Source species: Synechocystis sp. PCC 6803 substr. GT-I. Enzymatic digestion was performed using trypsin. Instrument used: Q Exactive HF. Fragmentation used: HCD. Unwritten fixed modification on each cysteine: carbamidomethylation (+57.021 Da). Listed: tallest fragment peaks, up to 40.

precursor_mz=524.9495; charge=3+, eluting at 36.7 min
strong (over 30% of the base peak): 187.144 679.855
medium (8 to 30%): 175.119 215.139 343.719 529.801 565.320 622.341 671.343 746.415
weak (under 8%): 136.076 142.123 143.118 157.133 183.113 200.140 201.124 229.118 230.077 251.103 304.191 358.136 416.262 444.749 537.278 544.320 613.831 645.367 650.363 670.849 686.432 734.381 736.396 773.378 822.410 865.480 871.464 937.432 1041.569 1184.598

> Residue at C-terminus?
Arginine, R.

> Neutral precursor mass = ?
1571.827 Da, where the mass equals 3 times (m/z − 1.00728).

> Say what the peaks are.
y1: 175.12
internal-IS-H2O: 183.11
a2: 187.14
internal-IS: 201.12
b2: 215.14
internal-LN[Deamidated]: 229.12
internal-N[Deamidated]N: 230.08
y5^2: 343.72
internal-N[Deamidated]NAG: 358.14
y7^2: 444.75
y9^2: 529.80
y10^2: 565.32
y11-NH3^2: 613.83
y11^2: 622.34
y12-H2O^2: 670.85
y12-NH3^2: 671.34
y12^2: 679.86
y5: 686.43
y13^2: 736.40
y7-NH3: 871.46
y9-NH3: 1041.57

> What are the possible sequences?
TLN[Deamidated]NAGISDIRIER [firm]

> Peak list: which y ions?
y1, y5, y7, y9, y10, y11, y12 and y13.

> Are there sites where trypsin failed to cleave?
The peptide has 1, after R11.